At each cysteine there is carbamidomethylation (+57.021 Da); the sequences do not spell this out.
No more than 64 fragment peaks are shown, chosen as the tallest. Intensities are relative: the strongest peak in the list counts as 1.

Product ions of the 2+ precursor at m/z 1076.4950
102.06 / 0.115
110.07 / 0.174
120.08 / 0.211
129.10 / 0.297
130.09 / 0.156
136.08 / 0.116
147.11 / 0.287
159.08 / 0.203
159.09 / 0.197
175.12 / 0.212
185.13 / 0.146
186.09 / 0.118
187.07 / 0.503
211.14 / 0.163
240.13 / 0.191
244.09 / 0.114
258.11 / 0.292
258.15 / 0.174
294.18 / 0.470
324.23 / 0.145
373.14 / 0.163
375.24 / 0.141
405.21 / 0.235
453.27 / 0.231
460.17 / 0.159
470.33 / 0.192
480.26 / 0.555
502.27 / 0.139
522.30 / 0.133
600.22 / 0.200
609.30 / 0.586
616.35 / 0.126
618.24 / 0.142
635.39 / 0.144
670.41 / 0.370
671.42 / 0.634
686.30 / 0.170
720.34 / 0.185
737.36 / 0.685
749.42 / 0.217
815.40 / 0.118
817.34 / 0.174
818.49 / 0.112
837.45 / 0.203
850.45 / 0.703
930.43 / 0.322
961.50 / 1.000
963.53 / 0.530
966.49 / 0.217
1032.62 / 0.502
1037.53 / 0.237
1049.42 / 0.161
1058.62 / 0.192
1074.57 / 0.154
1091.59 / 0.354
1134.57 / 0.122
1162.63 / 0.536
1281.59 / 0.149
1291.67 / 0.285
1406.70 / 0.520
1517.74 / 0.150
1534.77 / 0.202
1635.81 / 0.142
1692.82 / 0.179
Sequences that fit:
1. GEADSGTQDEAQLLQEWFK (prob. 99%)
PTMs: none | Theoretical neutral mass: 2150.9756 Da | Precursor error: -0.1 ppm | Explained intensity: 55% | Bond coverage: 17 of 18 | Protein: [F-actin]-monooxygenase MICAL2 (MICAL2, O94851) | Location: 1836-1854 | Observed mass: 2150.975 Da | Residues whose order the peaks leave open: G1-E2
Peak annotations:
102.06 / 0.115 = immonium E
110.07 / 0.174 = ?
120.08 / 0.211 = immonium F
129.10 / 0.297 = y1-H2O
130.09 / 0.156 = y1-NH3
136.08 / 0.116 = ?
147.11 / 0.287 = y1
159.08 / 0.203 = a2
159.09 / 0.197 = immonium W
175.12 / 0.212 = ?
185.13 / 0.146 = ?
186.09 / 0.118 = ?
187.07 / 0.503 = b2
211.14 / 0.163 = ?
240.13 / 0.191 = ?
244.09 / 0.114 = internal-QD
258.11 / 0.292 = b3
258.15 / 0.174 = ?
294.18 / 0.470 = y2
324.23 / 0.145 = ?
373.14 / 0.163 = b4
375.24 / 0.141 = ?
405.21 / 0.235 = ?
453.27 / 0.231 = ?
460.17 / 0.159 = b5
470.33 / 0.192 = ?
480.26 / 0.555 = y3
502.27 / 0.139 = ?
522.30 / 0.133 = ?
600.22 / 0.200 = b7-H2O
609.30 / 0.586 = y4
616.35 / 0.126 = ?
618.24 / 0.142 = b7
635.39 / 0.144 = ?
670.41 / 0.370 = ?
671.42 / 0.634 = ?
686.30 / 0.170 = ?
720.34 / 0.185 = y5-NH3
737.36 / 0.685 = y5
749.42 / 0.217 = ?
815.40 / 0.118 = ?
817.34 / 0.174 = ?
818.49 / 0.112 = ?
837.45 / 0.203 = ?
850.45 / 0.703 = y6
930.43 / 0.322 = ?
961.50 / 1.000 = ?
963.53 / 0.530 = y7
966.49 / 0.217 = ?
1032.62 / 0.502 = ?
1037.53 / 0.237 = ?
1049.42 / 0.161 = ?
1058.62 / 0.192 = ?
1074.57 / 0.154 = y8-NH3
1091.59 / 0.354 = y8
1134.57 / 0.122 = ?
1162.63 / 0.536 = y9
1281.59 / 0.149 = ?
1291.67 / 0.285 = y10
1406.70 / 0.520 = y11
1517.74 / 0.150 = y12-NH3
1534.77 / 0.202 = y12
1635.81 / 0.142 = y13
1692.82 / 0.179 = y14

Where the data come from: Taxonomy: Homo sapiens. Enzymatic digestion was performed using trypsin. Fragmentation was carried out by HCD.